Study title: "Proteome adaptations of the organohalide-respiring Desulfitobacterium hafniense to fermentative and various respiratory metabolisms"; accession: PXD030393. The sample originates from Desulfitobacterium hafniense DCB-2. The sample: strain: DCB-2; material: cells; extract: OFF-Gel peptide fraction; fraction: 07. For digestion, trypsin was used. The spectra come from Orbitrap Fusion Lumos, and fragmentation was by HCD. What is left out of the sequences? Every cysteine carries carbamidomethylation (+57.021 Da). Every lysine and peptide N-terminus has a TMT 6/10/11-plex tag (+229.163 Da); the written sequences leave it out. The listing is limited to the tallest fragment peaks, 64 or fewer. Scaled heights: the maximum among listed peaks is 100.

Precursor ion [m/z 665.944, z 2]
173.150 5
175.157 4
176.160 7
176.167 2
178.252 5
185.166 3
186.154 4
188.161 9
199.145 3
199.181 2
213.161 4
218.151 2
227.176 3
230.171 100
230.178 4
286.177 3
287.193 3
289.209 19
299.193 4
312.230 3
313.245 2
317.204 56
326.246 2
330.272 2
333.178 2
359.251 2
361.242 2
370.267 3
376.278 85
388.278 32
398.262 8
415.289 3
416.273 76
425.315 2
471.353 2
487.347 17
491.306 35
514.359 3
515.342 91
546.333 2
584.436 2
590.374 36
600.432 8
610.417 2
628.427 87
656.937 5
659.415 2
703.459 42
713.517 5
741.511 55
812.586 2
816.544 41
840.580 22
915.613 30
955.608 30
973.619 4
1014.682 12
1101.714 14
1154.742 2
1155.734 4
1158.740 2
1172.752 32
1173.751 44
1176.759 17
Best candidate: SVVLLVDK
How sure: high
Alternative assignments: none close
Theoretical neutral mass: 1329.8637 Da; Bond coverage: 7 of 7; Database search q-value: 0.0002; Species: Desulfitobacterium hafniense; Observed mass: 1329.873 Da
Ions assigned: [(376.278, "y1 +K"), (491.306, "y2 +D"), (590.374, "y3 +V"), (703.459, "y4 +L"), (816.544, "y5 +L"), (915.613, "y6 +V"), (1014.682, "y7 +V"), (317.204, "b1 +S"), (416.273, "b2 +V"), (515.342, "b3 +V"), (628.427, "b4 +L"), (741.511, "b5 +L"), (840.580, "b6 +V"), (955.608, "b7 +D"), (359.251, "y1-NH3"), (398.262, "b2-H2O"), (610.417, "b4-H2O"), (289.209, "a1"), (388.278, "a2"), (487.347, "a3"), (600.432, "a4"), (713.517, "a5"), (812.586, "a6"), (656.937, "precursor-H2O++"), (185.166, "internal VL-CO"), (199.145, "internal VV"), (199.181, "internal LL-CO"), (213.161, "internal VL"), (227.176, "internal LL"), (312.230, "internal VVL"), (326.246, "internal VLL"), (425.315, "internal VVLL"), (230.171, "intact tag")]